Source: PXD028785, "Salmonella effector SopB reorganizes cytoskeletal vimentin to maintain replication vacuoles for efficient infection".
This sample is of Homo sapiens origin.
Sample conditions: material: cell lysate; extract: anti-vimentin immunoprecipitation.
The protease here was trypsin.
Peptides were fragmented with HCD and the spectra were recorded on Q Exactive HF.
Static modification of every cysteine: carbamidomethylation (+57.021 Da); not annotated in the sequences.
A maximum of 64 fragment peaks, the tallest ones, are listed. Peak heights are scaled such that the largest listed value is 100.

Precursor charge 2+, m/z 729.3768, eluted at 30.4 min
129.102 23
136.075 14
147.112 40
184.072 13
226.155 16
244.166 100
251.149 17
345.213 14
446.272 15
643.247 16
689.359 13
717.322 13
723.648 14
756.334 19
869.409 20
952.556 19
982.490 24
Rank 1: ADDGFHLLLMTPK
Certainty: 0.99
Mods: none
Calculated monoisotopic mass: 1456.7384 Da
Mass error: +0.4 ppm
Matched intensity: 79%
Bonds covered: 8 of 12
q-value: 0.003
Protein: Nucleolar protein 6 (NOL6, Q9H6R4)
Measured neutral mass: 1456.739 Da
Peaks accounted for: 244.166 y2+, 147.112 y1+, 982.490 b9+, 129.102 y1-H2O+, 869.409 b8+, 756.334 b7+, 952.556 y8+, 251.149 int(HL), 226.155 y2-H2O+, 643.247 b6+, 345.213 y3+